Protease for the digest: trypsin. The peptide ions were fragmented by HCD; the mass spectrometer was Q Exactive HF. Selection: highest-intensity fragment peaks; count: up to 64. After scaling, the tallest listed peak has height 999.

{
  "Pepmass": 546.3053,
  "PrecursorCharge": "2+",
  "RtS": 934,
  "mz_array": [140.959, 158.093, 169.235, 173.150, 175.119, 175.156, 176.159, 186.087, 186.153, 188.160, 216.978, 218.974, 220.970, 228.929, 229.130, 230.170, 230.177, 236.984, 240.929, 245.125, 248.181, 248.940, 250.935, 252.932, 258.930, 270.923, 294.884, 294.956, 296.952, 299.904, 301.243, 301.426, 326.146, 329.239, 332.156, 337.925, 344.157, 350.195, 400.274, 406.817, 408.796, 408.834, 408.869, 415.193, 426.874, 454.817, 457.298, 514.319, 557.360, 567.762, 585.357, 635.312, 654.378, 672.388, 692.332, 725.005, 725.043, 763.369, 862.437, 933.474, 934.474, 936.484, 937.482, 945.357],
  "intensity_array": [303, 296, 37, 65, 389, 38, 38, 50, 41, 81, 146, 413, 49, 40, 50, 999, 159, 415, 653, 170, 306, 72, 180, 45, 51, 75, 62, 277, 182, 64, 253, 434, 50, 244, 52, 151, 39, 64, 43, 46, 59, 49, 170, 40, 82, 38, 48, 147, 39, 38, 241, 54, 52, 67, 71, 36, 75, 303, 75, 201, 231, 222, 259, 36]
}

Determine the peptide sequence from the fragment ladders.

From precursor m/z 546.3053 and charge 2+, the neutral mass comes to 1090.596 Da.

In the y series, reading runs from the C-terminus and begins at water plus a proton (19.018):
y1 175.119: +156.101 = R
y(n) 635.312: +460.193 = an unassigned stretch
y(n) 692.332: +57.020 = G
y(n) 763.369: +71.037 = A
Taking the last y ion from MH+ leaves 328.23 = V with the terminal +229.16

From the N-terminus, the b series, with one proton (1.007) as its origin:
b1 329.239: +328.232 = V with the terminal +229.16
b2 400.274: +71.035 = A
b3 457.298: +57.024 = G
b4 514.319: +57.021 = G
b5 585.357: +71.038 = A
b6 672.388: +87.031 = S

Between the cleavages of b 672.388 and y 175.119, by the precursor mass: 245.10 = an unassigned stretch

From these steps alone: (+229.16)-VAGGAS{245.10}R.

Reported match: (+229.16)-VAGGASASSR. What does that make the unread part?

245.10 = ASS (calculated 245.101)
The peptide's calculated mass is 1090.593 Da.

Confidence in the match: 99%
Identified fragments: 230.170: tag ion, 175.119: y1, 763.369: y9, 158.093: y1-NH3, 301.243: a1, 329.239: b1, 585.357: b5, 245.125: y2-NH3, 514.319: b4, 692.332: y8, 672.388: b6, 635.312: y7, 654.378: b6-H2O, 332.156: y3-NH3, 186.087: int. AGG, 457.298: b3, 400.274: b2, 557.360: a5